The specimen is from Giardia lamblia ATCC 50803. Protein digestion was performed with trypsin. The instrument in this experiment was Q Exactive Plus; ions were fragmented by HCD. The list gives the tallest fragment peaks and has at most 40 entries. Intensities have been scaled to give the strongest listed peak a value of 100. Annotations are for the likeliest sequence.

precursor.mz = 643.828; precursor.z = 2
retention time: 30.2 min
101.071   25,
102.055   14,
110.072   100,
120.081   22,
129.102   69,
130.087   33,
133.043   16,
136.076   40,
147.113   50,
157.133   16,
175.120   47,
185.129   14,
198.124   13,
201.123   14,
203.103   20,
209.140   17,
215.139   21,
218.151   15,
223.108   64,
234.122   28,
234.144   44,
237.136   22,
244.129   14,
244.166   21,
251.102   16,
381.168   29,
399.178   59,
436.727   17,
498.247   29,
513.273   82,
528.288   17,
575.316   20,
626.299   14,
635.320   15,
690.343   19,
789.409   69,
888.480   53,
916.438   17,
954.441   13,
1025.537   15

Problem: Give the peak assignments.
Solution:
mz,ion
147.113,y1
234.144,y2
575.316,y5
690.343,y6
789.409,y7
888.480,y8
1025.537,y9
513.273,y9^2
399.178,b3
498.247,b4
954.441,b8
129.102,y1-H2O
130.087,y1-NH3
381.168,b3-H2O
234.122,a2
635.320,precursor-NH3^2
209.140,int HV-CO
237.136,int HV
101.071,Imm-Q
110.072,Imm-H
120.081,Imm-F

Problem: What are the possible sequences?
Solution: NFHVVDQNVSK
ID confidence: 99%
Next best: none